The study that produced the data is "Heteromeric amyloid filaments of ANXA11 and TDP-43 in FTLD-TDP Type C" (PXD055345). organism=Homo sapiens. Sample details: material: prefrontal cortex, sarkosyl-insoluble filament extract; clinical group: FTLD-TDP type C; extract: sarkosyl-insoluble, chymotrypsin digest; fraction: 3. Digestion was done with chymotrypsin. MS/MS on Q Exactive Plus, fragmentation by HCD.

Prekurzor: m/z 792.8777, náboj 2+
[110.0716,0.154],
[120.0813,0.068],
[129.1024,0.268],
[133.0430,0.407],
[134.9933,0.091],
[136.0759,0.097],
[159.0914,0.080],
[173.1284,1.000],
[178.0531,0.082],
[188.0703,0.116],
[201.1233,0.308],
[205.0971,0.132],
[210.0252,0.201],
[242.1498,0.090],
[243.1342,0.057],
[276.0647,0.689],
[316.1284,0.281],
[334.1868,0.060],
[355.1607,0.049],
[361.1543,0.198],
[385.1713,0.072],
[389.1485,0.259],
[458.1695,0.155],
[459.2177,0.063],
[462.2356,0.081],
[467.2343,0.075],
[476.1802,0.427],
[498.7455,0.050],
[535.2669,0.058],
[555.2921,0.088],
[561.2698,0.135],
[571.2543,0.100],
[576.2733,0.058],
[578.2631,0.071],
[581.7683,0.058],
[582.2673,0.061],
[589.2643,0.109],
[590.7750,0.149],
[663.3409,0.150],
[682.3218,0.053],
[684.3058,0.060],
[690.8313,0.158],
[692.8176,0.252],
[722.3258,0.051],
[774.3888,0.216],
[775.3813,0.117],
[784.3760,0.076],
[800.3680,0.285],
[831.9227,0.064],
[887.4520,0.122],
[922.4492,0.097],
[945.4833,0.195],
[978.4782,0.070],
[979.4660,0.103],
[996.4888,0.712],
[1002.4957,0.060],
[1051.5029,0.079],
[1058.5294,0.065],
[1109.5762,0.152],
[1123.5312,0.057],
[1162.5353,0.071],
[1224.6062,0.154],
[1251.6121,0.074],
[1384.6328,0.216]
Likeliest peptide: SIC(cam)DLPVHSNKEW, probability 0.99
Mods: carbamidomethylation on C3
Calculated mass: 1583.7402 Da
Backbone bonds with an ion: 10 of 12
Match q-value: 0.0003
Source protein: Matrin-3 (MATR3, P43243)
Organism: Homo sapiens
Specificity: one end was not made by the enzyme
Stretches of unproven order: S1-I2, P6-V7
Peak identities:
110.0716	imm(H)
133.0430	imm(C(cam))
159.0914	imm(W)
173.1284	a_2
201.1233	b_2
205.0971	y_1
276.0647	internal-C(cam)D
316.1284	y_2-H2O
334.1868	internal-PVH
361.1543	b_3
389.1485	internal-IC(cam)D
458.1695	b_4-H2O
459.2177	internal-SNKE
462.2356	y_3
467.2343	internal-HSNK
476.1802	b_4
498.7455	y_8++
555.2921	y_9++
561.2698	a_5
571.2543	b_5-H2O
576.2733	y_4
589.2643	b_5
682.3218	b_12-NH3++
684.3058	y_11-NH3++
690.8313	b_12++
692.8176	y_11++
800.3680	y_6
922.4492	b_8
978.4782	y_8-H2O
979.4660	y_8-NH3
996.4888	y_8
1109.5762	y_9
1123.5312	b_10
1224.6062	y_10
1251.6121	b_11
1384.6328	y_11